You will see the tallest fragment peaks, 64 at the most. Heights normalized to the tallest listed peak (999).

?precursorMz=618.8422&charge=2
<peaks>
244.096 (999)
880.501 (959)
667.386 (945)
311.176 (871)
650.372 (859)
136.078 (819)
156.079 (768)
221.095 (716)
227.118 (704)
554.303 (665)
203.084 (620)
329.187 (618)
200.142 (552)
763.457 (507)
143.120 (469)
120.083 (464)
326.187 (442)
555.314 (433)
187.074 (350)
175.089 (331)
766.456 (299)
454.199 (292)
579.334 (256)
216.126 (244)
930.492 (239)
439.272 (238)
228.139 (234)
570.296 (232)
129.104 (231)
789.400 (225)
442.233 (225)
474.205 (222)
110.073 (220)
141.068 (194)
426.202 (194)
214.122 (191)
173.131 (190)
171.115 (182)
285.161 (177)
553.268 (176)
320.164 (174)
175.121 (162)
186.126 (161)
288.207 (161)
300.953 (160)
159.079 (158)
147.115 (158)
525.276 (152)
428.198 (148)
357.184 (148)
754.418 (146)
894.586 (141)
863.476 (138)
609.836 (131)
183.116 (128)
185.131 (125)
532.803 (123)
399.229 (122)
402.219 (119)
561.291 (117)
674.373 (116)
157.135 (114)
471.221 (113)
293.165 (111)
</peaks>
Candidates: {"ADGINVLDIVAH": "99%"}
Modified residues: none
Molecular formula: C54H89N15O18
Monoisotopic mass: 1235.6510 Da
Precursor mass error: +15.2 ppm
Bonds covered: 10 of 11
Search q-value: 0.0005
Precursor neutral mass: 1235.670 Da
Ion assignments: y1 156.079, y2 227.118, y3 326.187, y4 439.272, y5 554.303, y6 667.386, y7 766.456, y8 880.501, b2 187.074, b3 244.096, b4 357.184, b6 570.296, y8-17 863.476, b5-17 454.199, b6-17 553.268, a2 159.079, a4 329.187, prec-18^2+ 609.836, int(GIN) 285.161, int(DIVA) 399.229, int(NVLD) 442.233, Imm-H 110.073

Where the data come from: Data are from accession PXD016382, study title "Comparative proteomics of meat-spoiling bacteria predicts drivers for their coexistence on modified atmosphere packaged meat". Sample details: material: bacterial cells; medium: meat simulation medium; time: exponential growth phase. The protease here was trypsin. Run on Q Exactive HF-X, fragmented with HCD.